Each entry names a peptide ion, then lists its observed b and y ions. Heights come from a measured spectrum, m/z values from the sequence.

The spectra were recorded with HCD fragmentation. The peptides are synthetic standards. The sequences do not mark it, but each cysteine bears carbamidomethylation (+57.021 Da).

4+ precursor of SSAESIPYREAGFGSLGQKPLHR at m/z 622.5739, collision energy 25
175.071:28 <b2>
175.119:3 <y1>
246.108:5 <b3>
375.151:10 <b4>
418.248:2 <y7²⁺>
462.183:5 <b5>
522.315:6 <y4>
546.817:2 <y10²⁺>
560.767:1 <b10²⁺>
605.992:3 <y16³⁺>
638.343:100 <y17³⁺>
648.862:6 <y12²⁺>
676.038:22 <y18³⁺>
684.381:1 <y13²⁺>
698.331:1 <b13²⁺>
705.048:62 <y19³⁺>
748.062:47 <y20³⁺>
771.741:89 <y21³⁺>
800.752:6 <y22³⁺>
835.490:1 <y7>
957.011:1 <y17²⁺>

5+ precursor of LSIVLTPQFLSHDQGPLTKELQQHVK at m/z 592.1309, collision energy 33
147.113:29 <y1>
201.123:71 <b2>
246.181:24 <y2>
314.207:46 <b3>
376.724:3 <y6²⁺>
383.240:21 <y3>
413.276:55 <b4>
441.246:3 <y7²⁺>
505.293:14 <y8²⁺>
511.299:11 <y4>
526.360:9 <b5>
555.817:12 <y9²⁺>
586.648:25 <y15³⁺>
612.359:8 <y10²⁺>
615.659:35 <y16³⁺>
639.357:21 <y5>
653.353:26 <y17³⁺>
660.885:14 <y11²⁺>
689.396:24 <y12²⁺>
702.376:70 <y18³⁺>
745.062:13 <y19³⁺>
752.441:21 <y6>
753.425:33 <y13²⁺>
777.413:100 <y20³⁺>
810.939:23 <y14²⁺>
811.096:17 <y21³⁺>
879.468:20 <y15²⁺>
881.484:31 <y7>
922.984:32 <y16²⁺>
979.526:15 <y17²⁺>
1009.579:12 <y8>
1053.061:21 <y18²⁺>
1110.627:10 <y9>
1223.711:5 <y10>

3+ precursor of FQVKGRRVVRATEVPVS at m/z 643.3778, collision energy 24
106.050:19 <y1>
302.171:74 <y3>
401.239:10 <y4>
436.764:26 <b7²⁺>
764.447:33 <b13²⁺>
813.981:100 <b14²⁺>
912.042:24 <b16²⁺>

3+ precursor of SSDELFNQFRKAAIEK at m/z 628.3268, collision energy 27
147.113:6 <y1>
175.071:37 <b2>
276.155:5 <y2>
290.098:16 <b3>
389.239:2 <y3>
408.259:2 <y7²⁺>
419.141:18 <b4>
460.277:2 <y4>
481.793:5 <y8²⁺>
531.314:2 <y5>
532.225:6 <b5>
545.822:5 <y9²⁺>
602.844:30 <y10²⁺>
659.409:1 <y6>
676.378:100 <y11²⁺>
679.293:1 <b6>
712.352:1 <b12²⁺>
732.920:62 <y12²⁺>
747.870:1 <b13²⁺>
793.336:1 <b7>
797.441:40 <y13²⁺>
804.412:1 <b14²⁺>
854.954:94 <y14²⁺>
868.934:2 <b15²⁺>
898.471:14 <y15²⁺>
962.578:1 <y8>
1090.637:1 <y9>
1204.680:1 <y10>
1224.564:1 <b10>

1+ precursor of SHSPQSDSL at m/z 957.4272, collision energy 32
225.098:27 <b2>
312.130:31 <b3>
537.242:11 <b5>
549.251:4 <y5>
624.274:5 <b6>
646.304:100 <y6>
733.336:31 <y7>
739.301:14 <b7>
826.333:7 <b8>

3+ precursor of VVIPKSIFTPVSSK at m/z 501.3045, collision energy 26
147.113:1 <y1>
199.144:47 <b2>
234.145:2 <y2>
259.153:17 <y5²⁺>
309.676:4 <y6²⁺>
312.228:6 <b3>
321.177:8 <y3>
383.211:1 <y7²⁺>
420.245:3 <y4>
442.784:1 <b8²⁺>
517.298:42 <y5>
547.316:12 <y10²⁺>
595.843:86 <y11²⁺>
618.346:14 <y6>
624.408:2 <b6>
634.884:1 <b12²⁺>
652.385:100 <y12²⁺>
701.919:18 <y13²⁺>
737.492:5 <b7>
765.414:13 <y7>
878.498:4 <y8>
884.560:4 <b8>
965.530:17 <y9>
985.608:1 <b9>
1093.625:4 <y10>
1190.678:3 <y11>